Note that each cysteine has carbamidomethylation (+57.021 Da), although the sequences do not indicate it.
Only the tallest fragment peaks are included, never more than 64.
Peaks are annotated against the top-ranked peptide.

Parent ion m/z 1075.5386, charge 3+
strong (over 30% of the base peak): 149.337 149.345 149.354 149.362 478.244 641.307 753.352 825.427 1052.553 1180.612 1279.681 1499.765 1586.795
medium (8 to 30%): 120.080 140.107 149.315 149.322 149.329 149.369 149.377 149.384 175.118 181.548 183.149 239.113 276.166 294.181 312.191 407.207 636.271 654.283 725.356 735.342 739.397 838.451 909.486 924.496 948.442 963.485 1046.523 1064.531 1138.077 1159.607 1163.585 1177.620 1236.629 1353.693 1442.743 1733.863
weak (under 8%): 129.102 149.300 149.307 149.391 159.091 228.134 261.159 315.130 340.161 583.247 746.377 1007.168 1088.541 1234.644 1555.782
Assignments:
m/z 175.118: y1
m/z 276.166: y2
m/z 407.207: y3
m/z 478.244: y4
m/z 641.307: y5
m/z 825.427: y6
m/z 924.496: y7
m/z 1052.553: y8
m/z 1180.612: y9
m/z 1279.681: y10
m/z 1442.743: y11
m/z 1499.765: y12
m/z 1586.795: y13
m/z 1733.863: y14
m/z 1236.629: y21++
m/z 239.113: b2
m/z 340.161: b3
m/z 583.247: b5
m/z 654.283: b6
m/z 753.352: b7
m/z 963.485: b9
m/z 1064.531: b10
m/z 1177.620: b11
m/z 1234.644: b12
m/z 746.377: b14++
m/z 1163.585: y9-NH3
m/z 636.271: b6-H2O
m/z 735.342: b7-H2O
m/z 1046.523: b10-H2O
m/z 1159.607: b11-H2O
m/z 725.356: a7
m/z 228.134: int VQ
m/z 294.181: int PLT-H2O
m/z 312.191: int PLT
m/z 315.130: int QDA
m/z 120.080: immonium F
Interpretation: THTQDAVPLTLGQEFSGYVQQVK[+56.0262]YAMTR
How sure: 90%
Molecular formula: C143H222N38O45S
Protein match: Fumarate hydratase, mitochondrial (FH, P07954)
Residues: 234-261
Organism: Homo sapiens

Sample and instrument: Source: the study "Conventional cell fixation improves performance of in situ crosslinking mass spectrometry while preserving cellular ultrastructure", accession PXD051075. The study's record names Escherichia coli and Homo sapiens. Recorded for this sample: strain: A549; material: cells; treatment: no fixation; dose: 1 mM labeling reagent; time: 30 min labeling; medium: Ham's F-12K with 10% FBS. The peptides result from digestion with trypsin. Which instrument and fragmentation? Orbitrap Eclipse and HCD.